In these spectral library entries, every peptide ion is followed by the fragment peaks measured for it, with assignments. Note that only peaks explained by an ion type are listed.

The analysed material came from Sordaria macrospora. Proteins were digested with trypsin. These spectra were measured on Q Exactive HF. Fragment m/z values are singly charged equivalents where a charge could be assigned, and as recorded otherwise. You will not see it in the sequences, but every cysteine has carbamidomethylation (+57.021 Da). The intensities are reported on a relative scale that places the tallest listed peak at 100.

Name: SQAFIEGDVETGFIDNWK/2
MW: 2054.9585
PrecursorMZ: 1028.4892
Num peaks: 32
159.092 5 Imm-W
216.098 63 b2
219.114 13 AF internal
243.134 6 IE internal
269.127 6 b3-H2O
270.108 7 b3-NH3
287.136 100 b3
332.198 9 AFI internal
333.193 10 y2
406.209 22 a4
416.194 7 b4-H2O
417.178 8 b4-NH3
434.205 37 b4
447.237 24 y3
529.274 10 b5-H2O
545.236 8 y4-NH3
547.286 9 b5
562.261 33 y4
658.314 7 b6-H2O
675.346 20 y5
822.413 10 y6
879.438 26 y7
963.459 6 y8-NH3
980.486 31 y8
1109.526 24 y9
1208.599 21 y10
1323.621 11 y11
1380.645 55 y12
1491.674 19 y13-H2O
1509.687 55 y13
1622.772 29 y14
1769.842 6 y15
Reliability: 99%

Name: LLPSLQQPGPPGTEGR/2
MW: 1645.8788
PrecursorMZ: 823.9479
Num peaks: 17
175.119 7 y1
199.181 8 a2
232.141 19 y2
280.166 9 LPS-H2O internal
298.176 7 LPS internal
426.238 15 PSLQ internal
444.220 33 y4-H2O
554.296 17 PSLQQ internal
713.360 10 y7
770.380 8 y8
867.434 100 y9
978.470 7 y10-NH3
995.493 14 y10
1106.526 8 y11-NH3
1123.550 13 y11
1403.697 9 y14-NH3
1420.720 45 y14
Reliability: 99%